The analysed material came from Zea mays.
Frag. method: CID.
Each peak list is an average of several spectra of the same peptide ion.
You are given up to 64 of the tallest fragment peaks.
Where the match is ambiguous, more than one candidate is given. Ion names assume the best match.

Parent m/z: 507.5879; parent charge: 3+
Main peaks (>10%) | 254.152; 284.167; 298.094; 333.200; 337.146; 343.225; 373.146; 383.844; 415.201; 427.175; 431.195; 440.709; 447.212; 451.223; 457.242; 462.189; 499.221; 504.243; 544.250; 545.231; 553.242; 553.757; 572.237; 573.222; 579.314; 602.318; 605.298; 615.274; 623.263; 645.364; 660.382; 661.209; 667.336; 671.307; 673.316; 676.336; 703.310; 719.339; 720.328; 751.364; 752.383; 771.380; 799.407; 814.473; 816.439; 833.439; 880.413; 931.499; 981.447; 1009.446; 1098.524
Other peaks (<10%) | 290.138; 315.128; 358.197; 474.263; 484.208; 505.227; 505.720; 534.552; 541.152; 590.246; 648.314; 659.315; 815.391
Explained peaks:
ion	m/z
y2	284.167
int NAE	315.128
b3-NH3	373.146
y8-H2O 2+	457.242
int FNAE	462.189
y4	504.243
b5-H2O	572.237
b5-NH3	573.222
b5	590.246
y5	605.298
b6-H2O	671.307
y6	719.339
y7-NH3	815.391
y8	931.499
Peptide candidates:
* QFNAEVLNTGYHK	fairly confident, 90%
Modified residues: none
Share of listed intensity explained: 28%
Order not shown by the fragments: Q1-E5, V6-L7, G10-Y11, H12-K13